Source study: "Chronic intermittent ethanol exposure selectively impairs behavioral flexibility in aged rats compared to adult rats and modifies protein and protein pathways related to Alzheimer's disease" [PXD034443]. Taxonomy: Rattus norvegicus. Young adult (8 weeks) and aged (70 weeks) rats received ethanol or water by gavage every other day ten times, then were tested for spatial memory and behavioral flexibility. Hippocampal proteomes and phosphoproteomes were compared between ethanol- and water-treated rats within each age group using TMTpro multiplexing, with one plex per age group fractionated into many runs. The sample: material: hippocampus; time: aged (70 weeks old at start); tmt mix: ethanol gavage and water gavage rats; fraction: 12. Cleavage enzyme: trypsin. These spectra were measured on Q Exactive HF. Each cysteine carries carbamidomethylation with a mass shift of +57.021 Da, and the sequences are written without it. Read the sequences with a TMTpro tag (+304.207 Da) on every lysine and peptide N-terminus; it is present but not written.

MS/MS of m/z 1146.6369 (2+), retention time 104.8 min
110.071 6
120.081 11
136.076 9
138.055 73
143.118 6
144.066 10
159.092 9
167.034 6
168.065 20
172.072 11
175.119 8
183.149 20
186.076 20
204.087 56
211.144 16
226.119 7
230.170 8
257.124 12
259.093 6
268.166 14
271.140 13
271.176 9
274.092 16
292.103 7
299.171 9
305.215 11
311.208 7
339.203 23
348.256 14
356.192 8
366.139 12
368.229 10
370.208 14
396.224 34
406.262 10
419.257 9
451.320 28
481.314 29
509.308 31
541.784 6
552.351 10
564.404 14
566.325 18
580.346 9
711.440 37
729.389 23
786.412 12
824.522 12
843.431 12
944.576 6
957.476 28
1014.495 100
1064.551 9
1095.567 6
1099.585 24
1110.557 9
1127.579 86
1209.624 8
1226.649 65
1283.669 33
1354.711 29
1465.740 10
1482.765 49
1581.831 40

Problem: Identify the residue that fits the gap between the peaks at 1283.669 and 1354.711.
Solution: The separation is 71.042, consistent with alanine (A) at residue mass 71.037.

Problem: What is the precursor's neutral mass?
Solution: First m/z − 1.00728, then × 2: 2291.259 Da.

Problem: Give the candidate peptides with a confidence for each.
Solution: NFYGGNGIVGAQVPLGAGIAL (near certain)

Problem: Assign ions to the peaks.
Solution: y8 at 711.440; b1 +N at 419.257; b2 +F at 566.325; b3 +Y at 729.389; b4 +G at 786.412; b5 +G at 843.431; b6 +N at 957.476; b7 +G at 1014.495; b8 +I at 1127.579; b9 +V at 1226.649; b10 +G at 1283.669; b11 +A at 1354.711; b12 +Q at 1482.765; b13 +V at 1581.831; b8-NH3 at 1110.557; b9-NH3 at 1209.624; b12-NH3 at 1465.740; a8 at 1099.585; internal-GN at 172.072; internal-PL-CO at 183.149; internal-PL at 211.144; internal-GAQ at 257.124; internal-PLG at 268.166; internal-AQV at 299.171; internal-PLGA at 339.203; internal-VGAQ at 356.192; internal-AQVP at 396.224; internal-PLGAGI at 509.308; F immonium at 120.081; Y immonium at 136.076; intact tag at 305.215